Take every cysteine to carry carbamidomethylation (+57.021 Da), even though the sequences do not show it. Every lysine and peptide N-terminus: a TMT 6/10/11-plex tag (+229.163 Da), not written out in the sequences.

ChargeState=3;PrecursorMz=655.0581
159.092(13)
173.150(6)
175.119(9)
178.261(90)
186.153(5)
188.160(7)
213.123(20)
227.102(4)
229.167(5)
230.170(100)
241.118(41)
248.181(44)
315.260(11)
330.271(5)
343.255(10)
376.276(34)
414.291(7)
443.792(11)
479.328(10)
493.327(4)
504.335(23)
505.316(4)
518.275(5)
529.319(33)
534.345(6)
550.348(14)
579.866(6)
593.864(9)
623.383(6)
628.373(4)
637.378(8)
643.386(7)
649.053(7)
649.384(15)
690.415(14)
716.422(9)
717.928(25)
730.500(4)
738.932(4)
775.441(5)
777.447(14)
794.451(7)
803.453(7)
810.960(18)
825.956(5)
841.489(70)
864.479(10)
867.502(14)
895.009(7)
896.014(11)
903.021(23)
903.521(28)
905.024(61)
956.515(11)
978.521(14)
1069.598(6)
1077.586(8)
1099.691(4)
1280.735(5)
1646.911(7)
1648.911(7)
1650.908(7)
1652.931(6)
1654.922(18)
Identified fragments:
* 376.276 = y1 +K
* 504.335 = y2 +Q
* 690.415 = y3 +W
* 777.447 = y4 +S
* 864.479 = y5 +S
* 978.521 = y6 +N
* 1077.586 = y7 +V
* 717.928 = y8++ +K
* 775.441 = y9++ +D
* 810.960 = y10++ +A
* 343.255 = b1 +L
* 414.291 = b2 +A
* 529.319 = b3 +D
* 443.792 = b4++ +K
* 493.327 = b5++ +V
* 1099.691 = b6 +N
* 550.348 = b6++
* 593.864 = b7++ +S
* 637.378 = b8++ +S
* 794.451 = b10++ +WQ
* 628.373 = b8-H2O++
* 315.260 = a1
* 649.053 = p-H2O+++
* 649.384 = p-NH3+++
* 159.092 = W immonium
* 230.170 = cleaved tag
Proposed sequence: LADKVNSSWQK (confidence 99%)
Elemental formula: C80[13C]12H150N19[15N]3O24 | Calculated mass: 1962.1507 Da | Precursor error: +0.9 ppm | Share of listed intensity explained: 42% | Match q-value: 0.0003 | Residues the ladder does not order: none

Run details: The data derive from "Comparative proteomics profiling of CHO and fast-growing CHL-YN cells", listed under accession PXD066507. Sample origin: Cricetulus griseus. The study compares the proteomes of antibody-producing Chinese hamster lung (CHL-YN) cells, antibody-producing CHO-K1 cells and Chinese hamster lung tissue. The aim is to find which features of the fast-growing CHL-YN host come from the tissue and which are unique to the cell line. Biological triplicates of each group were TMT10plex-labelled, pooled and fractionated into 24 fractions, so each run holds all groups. Sample details: tmt channels: CHO-K1-IgG cells, CHL-YN-IgG cells, lung tissue (triplicates); fraction: 23. Enzymatic digestion was performed using trypsin. Acquisition: HCD on Orbitrap Fusion Lumos.